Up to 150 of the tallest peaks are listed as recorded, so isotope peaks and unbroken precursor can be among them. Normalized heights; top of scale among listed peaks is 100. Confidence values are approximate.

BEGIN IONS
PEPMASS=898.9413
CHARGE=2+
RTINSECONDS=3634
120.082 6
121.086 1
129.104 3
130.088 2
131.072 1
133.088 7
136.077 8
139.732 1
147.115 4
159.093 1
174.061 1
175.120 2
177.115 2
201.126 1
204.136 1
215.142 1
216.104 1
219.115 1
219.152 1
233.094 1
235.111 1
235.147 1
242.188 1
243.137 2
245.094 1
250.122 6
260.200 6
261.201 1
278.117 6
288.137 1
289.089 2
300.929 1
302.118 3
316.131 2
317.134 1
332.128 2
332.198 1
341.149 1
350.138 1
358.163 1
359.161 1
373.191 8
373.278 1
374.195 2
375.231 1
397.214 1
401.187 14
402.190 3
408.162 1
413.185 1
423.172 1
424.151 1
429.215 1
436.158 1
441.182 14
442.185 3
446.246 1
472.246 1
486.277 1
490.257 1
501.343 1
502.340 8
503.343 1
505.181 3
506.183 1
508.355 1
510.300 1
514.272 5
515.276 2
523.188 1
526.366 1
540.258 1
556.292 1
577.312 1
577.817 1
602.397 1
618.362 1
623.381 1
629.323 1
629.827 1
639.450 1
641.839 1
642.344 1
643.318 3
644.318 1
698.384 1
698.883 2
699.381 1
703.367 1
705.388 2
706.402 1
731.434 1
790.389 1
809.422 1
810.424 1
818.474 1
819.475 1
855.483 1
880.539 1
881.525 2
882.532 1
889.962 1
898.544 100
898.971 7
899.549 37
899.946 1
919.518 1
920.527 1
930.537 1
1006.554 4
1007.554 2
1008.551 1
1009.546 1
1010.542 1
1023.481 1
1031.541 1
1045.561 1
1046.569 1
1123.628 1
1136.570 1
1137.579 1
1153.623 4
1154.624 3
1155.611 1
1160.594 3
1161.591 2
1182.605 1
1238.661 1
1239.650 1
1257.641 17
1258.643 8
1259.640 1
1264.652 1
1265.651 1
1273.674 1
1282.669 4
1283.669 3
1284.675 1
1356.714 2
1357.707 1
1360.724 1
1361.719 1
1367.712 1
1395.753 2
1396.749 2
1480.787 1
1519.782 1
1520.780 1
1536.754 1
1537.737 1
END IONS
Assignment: NYYVPENTLFYAFR (90%)
Monoisotopic mass: 1795.8570 Da | Mass error: +6.2 ppm | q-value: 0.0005 | Measured neutral mass: 1795.868 Da | Order not shown by the fragments: N1-Y2, N7-L9, Y11-F13
Ions assigned: 120.08 -> F immonium, 121.09 -> F immonium isotope, 136.08 -> Y immonium, 175.12 -> y1+, 250.12 -> a2+, 278.12 -> b2+, 341.15 -> internal-PEN, 413.19 -> a3+, 423.17 -> b3-H2O+, 424.15 -> b3-NH3+, 441.18 -> b3+, 442.19 -> b3+ isotope, 540.26 -> b4+, 556.29 -> y4+, 629.32 -> y10++, 629.83 -> y10++ isotope, 703.37 -> y5+, 1031.54 -> y8+, 1160.59 -> y9+, 1161.59 -> y9+ isotope, 1239.65 -> y10-H2O+, 1257.64 -> y10+, 1258.64 -> y10+ isotope, 1259.64 -> y10+ 2nd isotope, 1356.71 -> y11+, 1357.71 -> y11+ isotope, 1519.78 -> y12+, 1520.78 -> y12+ isotope
Probable second peptide in the scan: WELEDLSLSYLNQGK [z=2] - 147.12 -> y1+, 204.14 -> y2+, 316.13 -> b2+, 332.20 -> y3+, 429.22 -> b3+, 809.42 -> y7+, 1009.55 -> y9+

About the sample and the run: Experimental condition: material: bacterial cells; medium: meat simulation medium; time: exponential growth phase. Proteins were proteolysed with trypsin. For these measurements the instrument was Q Exactive HF-X and fragmentation was done by HCD.